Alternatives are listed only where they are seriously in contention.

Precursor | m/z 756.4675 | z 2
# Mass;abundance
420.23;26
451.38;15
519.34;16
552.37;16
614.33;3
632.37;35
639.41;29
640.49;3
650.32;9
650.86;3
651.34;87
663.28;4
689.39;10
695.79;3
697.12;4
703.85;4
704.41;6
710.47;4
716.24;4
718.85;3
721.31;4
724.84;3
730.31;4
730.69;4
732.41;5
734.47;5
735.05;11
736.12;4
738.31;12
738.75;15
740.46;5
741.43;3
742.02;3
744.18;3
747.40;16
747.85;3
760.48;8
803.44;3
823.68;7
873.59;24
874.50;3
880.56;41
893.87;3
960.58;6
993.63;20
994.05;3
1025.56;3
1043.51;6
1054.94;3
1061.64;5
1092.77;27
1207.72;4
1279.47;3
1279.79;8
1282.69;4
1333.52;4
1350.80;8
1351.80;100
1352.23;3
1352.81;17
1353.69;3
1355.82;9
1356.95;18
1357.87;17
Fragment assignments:
- 451.38: y1 +K(tmtpro)
- 552.37: y2 +T
- 639.41: y3 +S
- 823.68: y5 +AL
- 880.56: y6 +G
- 993.63: y7 +I
- 1092.77: y8 +V
- 420.23: b1 +(tmtpro)-D
- 519.34: b2 +V
- 632.37: b3 +I
- 689.39: b4 +G
- 760.48: b5 +A
- 873.59: b6 +L
- 960.58: b7 +S
- 1061.64: b8 +T
- 734.47: y4-H2O
- 614.33: b3-H2O
- 747.40: parent-H2O^2+
- 640.49: y3 M+1
- 874.50: b6 M+1
Putative IDs:
  (tmtpro)-DVIGALSTK(tmtpro) | very high, 99%
PTMs: a TMTpro tag on the N-terminus and a TMTpro tag on K9; Chemical formula: C55[13C]14H120N12[15N]4O20; Monoisotopic mass: 1510.9216 Da; Mass error: -0.8 ppm; Matched intensity: 42%; Protein match: Uncharacterized protein (KY5_6406c, A0A291QIV9); Position in protein: 17-25; Species: Streptomyces formicae; Precursor neutral mass: 1510.920 Da; Cleavage: one end was not made by the enzyme; Order taken from the database: none

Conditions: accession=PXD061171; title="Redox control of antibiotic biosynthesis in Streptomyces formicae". The sample was taken from Streptomyces formicae. Sample conditions: material: whole-cell biomass; medium: SFM agar; time: 5 days growth. Digestion was done with trypsin. Acquisition: CID on Orbitrap Eclipse. Fragment m/z values are accurate only to about 0.5.